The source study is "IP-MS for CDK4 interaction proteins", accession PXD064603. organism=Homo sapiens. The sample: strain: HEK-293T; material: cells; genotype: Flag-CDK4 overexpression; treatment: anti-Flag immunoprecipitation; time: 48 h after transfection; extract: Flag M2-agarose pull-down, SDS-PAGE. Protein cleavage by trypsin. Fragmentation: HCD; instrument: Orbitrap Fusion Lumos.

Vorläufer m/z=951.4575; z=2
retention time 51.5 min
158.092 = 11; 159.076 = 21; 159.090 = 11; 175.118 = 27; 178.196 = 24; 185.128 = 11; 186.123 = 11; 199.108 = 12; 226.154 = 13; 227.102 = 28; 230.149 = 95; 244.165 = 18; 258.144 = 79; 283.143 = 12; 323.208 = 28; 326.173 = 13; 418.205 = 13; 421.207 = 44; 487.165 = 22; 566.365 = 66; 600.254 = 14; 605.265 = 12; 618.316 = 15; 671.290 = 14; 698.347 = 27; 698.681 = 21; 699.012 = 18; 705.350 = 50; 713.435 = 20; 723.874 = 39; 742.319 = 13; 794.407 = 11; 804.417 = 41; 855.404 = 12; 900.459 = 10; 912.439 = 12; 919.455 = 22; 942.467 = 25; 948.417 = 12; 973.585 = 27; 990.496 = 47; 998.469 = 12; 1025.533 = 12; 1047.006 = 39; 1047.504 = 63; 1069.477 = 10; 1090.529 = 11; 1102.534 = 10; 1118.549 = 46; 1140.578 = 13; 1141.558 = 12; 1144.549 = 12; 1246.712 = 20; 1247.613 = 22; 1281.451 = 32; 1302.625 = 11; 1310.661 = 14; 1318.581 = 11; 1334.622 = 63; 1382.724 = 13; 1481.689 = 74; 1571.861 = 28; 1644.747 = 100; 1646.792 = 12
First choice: (+57.02)-TVYFSEQWVSSLNER, probable, 85%
Molecular formula: C85H124N22O28 | Calculated monoisotopic mass: 1900.8955 Da | Mass error: +2.6 ppm | Explained intensity: 44% | Measured neutral mass: 1900.900 Da | Residues the ladder does not order: S5-E6, S11-L12, N13-E14
Peak annotations:
* 175.118 = y1
* 418.205 = y3
* 618.316 = y5
* 705.350 = y6
* 804.417 = y7
* 990.496 = y8
* 1118.549 = y9
* 1334.622 = y11
* 1481.689 = y12
* 1644.747 = y13
* 159.076 = b1
* 258.144 = b2
* 421.207 = b3
* 158.092 = y1-NH3
* 230.149 = a2
* 159.090 = imm W